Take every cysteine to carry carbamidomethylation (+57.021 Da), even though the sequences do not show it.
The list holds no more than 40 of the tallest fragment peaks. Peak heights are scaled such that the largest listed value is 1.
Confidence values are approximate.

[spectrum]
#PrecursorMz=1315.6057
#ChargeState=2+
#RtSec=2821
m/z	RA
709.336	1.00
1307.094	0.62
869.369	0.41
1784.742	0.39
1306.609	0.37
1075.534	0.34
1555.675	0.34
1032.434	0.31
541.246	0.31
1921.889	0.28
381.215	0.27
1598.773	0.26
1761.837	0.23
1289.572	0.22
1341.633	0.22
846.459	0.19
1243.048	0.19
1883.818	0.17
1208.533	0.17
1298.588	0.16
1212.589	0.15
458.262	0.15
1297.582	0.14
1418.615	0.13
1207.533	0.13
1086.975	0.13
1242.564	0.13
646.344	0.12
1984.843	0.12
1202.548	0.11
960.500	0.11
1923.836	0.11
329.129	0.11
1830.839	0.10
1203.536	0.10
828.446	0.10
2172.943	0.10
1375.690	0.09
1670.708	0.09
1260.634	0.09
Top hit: SKLESTTVNDHESGIYCPACYAK
Chance of being right: 99%
Other candidates: nothing close
Error: +6.8 ppm | Share of listed intensity explained: 81% | Cleavages seen: 14 of 22
Annotated peaks: y6 709.336; prec-NH3^2 1307.094; y7 869.369; y15 1784.742; prec-H2O^2 1306.609; b10 1075.534; y13 1555.675; y8 1032.434; y4 541.246; y3 381.215; b15 1598.773; b16 1761.837; y11 1289.572; b12 1341.633; b8 846.459; y16 1883.818; b11 1212.589; b4 458.262; y12 1418.615; y19^2 1086.975; b6 646.344; y17 1984.843; y10 1202.548; b9 960.500; internal-CPA 329.129; b8-H2O 828.446; y19 2172.943; y14 1670.708

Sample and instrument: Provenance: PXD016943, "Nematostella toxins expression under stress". Sample: Nematostella vectensis. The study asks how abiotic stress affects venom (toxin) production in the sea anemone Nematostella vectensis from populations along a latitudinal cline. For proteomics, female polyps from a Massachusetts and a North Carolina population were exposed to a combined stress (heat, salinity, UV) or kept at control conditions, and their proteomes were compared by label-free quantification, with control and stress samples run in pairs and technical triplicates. Experimental condition: material: whole polyps (3 females pooled); strain: North Carolina population; treatment: control (20 °C, normal conditions). Protein cleavage by trypsin. Spectra were recorded on Q Exactive using HCD fragmentation.